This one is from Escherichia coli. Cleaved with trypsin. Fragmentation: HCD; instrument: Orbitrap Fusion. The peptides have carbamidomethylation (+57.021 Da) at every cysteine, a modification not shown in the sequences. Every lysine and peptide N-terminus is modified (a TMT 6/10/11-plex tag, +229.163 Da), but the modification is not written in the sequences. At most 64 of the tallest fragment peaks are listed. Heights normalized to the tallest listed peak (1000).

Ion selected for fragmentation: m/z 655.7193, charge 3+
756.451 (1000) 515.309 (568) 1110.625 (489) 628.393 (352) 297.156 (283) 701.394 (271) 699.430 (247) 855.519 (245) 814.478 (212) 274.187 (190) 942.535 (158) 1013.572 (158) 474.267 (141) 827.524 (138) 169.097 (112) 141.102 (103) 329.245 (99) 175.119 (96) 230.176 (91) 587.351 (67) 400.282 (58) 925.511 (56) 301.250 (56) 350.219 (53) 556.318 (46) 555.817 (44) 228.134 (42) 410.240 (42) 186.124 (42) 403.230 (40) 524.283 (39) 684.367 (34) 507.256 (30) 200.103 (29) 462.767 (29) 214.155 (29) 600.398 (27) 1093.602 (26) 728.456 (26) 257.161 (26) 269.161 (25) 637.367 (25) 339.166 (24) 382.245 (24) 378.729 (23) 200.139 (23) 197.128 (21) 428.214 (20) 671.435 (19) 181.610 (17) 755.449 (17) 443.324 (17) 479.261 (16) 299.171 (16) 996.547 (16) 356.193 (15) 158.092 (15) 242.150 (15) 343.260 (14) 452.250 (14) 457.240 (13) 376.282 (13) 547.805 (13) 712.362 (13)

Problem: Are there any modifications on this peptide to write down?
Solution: Modifications to report: none.

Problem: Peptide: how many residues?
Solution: 17 residues.

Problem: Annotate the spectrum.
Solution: 175.119: y1; 274.187: y2; 403.230: y3; 474.267: y4; 587.351: y5; 701.394: y6; 814.478: y7; 942.535: y8; 1013.572: y9; 1110.625: y10; 555.817: y10++; 628.393: b4; 699.430: b5; 756.451: b6; 855.519: b7; 158.092: y1-NH3; 257.161: y2-NH3; 457.240: y4-NH3; 684.367: y6-NH3; 925.511: y8-NH3; 462.767: y8-H2O++; 996.547: y9-NH3; 1093.602: y10-NH3; 827.524: a7; 141.102: internal PA-CO; 169.097: internal PA; 197.128: internal VP; 200.103: internal AQ; 200.139: internal IN-CO; 214.155: internal QI-CO; 228.134: internal IN; 242.150: internal QI; 297.156: internal PAQ; 299.171: internal NIA; 356.193: internal QIN; 410.240: internal PAQI; 428.214: internal NIAE; 524.283: internal PAQIN; 637.367: internal PAQINI; 556.318: y10++ isotope

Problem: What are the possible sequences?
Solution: VADIAGVPAQINIAEVR
Estimated confidence: very strong

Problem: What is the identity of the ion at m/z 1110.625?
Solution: The ion at m/z 1110.625 is y10, corresponding to the last 10 residues (PAQINIAEVR), charge 1+.

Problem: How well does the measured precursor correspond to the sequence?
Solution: The deviation from the calculated m/z of 655.7159 is +5.2 ppm.

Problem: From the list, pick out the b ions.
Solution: b4, b5, b6 and b7.